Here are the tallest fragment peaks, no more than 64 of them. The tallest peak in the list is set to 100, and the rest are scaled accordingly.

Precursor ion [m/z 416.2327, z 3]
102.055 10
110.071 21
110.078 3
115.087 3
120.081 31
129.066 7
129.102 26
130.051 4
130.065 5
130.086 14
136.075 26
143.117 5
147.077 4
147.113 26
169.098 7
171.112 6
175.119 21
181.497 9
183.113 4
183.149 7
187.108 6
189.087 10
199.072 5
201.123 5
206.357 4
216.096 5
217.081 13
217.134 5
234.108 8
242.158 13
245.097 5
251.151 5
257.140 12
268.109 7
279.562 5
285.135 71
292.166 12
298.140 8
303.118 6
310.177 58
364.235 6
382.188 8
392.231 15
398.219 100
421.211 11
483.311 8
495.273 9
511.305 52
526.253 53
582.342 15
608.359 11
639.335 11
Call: FHILPLSEYK
Probability: 99%
Not ruled out: -
Mods: none | Monoisotopic mass: 1245.6758 Da | Precursor mass error: +0.4 ppm | Intensity explained: 76% | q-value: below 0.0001 | Source protein: Myosin-A (O00934) | Residues: 307-316 | Residues the ladder does not order: F1-H2, S7-E8
Identified fragments: 102.055 [Imm-E], 110.071 [Imm-H], 120.081 [Imm-F], 129.102 [y1-18], 130.086 [y1-17], 136.075 [Imm-Y], 147.077 [y2-17^2+], 147.113 [y1], 183.113 [LS-18 internal], 189.087 [SE-28 internal], 199.072 [SE-18 internal], 201.123 [LS internal], 217.081 [SE internal], 251.151 [HI internal], 257.140 [a2], 285.135 [b2], 292.166 [y2-18], 310.177 [y2], 364.235 [HIL internal], 398.219 [b3], 421.211 [y3-18], 483.311 [a4], 511.305 [b4], 526.253 [y4], 608.359 [b5], 639.335 [y5]

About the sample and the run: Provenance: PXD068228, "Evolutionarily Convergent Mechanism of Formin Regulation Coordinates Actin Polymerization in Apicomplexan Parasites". Source organism: Toxoplasma gondii ME49. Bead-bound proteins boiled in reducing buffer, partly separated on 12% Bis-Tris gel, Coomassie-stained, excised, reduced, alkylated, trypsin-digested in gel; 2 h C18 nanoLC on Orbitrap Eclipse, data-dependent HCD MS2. Sample details: strain: ME49; extract: in-gel tryptic digest. Protease for the digest: trypsin. The data come from Orbitrap Eclipse.